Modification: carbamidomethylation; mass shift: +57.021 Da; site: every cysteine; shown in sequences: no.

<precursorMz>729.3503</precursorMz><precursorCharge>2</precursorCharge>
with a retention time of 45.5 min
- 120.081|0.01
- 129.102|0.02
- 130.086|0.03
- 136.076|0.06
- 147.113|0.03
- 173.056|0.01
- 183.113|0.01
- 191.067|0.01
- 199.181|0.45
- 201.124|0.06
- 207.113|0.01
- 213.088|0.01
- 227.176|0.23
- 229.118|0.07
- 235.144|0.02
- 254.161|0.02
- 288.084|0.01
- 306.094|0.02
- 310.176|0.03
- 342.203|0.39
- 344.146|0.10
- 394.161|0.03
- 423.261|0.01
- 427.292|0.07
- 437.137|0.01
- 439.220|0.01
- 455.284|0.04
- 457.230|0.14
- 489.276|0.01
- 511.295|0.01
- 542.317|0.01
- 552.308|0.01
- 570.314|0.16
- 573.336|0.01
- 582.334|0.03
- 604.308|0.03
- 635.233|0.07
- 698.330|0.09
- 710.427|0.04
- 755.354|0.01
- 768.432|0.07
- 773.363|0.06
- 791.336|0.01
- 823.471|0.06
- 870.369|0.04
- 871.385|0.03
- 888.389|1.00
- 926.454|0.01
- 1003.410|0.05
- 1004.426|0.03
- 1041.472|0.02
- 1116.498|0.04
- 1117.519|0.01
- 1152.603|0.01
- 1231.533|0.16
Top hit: LLDLDPRPTMDGD (99%)
Molecular formula: C61H100N16O23S | Theoretical neutral mass: 1456.6868 Da | Mass error: -0.5 ppm | Explained intensity: 84% | Taxon: Homo sapiens
Fragment annotation:
| m/z | ion |
|---|---|
| 173.056 | y2-H2O |
| 191.067 | y2 |
| 199.181 | a2 |
| 201.124 | internal-LD-CO |
| 213.088 | internal-DP |
| 227.176 | b2 |
| 229.118 | internal-LD |
| 254.161 | internal-PR |
| 288.084 | y3-H2O |
| 306.094 | y3 |
| 342.203 | b3 |
| 344.146 | internal-DLD |
| 427.292 | a4 |
| 437.137 | y4 |
| 455.284 | b4 |
| 457.230 | internal-LDLD |
| 511.295 | b9^2 |
| 542.317 | a5 |
| 552.308 | b5-H2O |
| 570.314 | b5 |
| 635.233 | y6 |
| 698.330 | internal-PRPTMD |
| 791.336 | y7 |
| 823.471 | b7 |
| 870.369 | y8-H2O |
| 888.389 | y8 |
| 1003.410 | y9 |
| 1116.498 | y10 |
| 1152.603 | b10 |
| 1231.533 | y11 |

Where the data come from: The sample was obtained from Homo sapiens. Spectra were acquired by HCD fragmentation.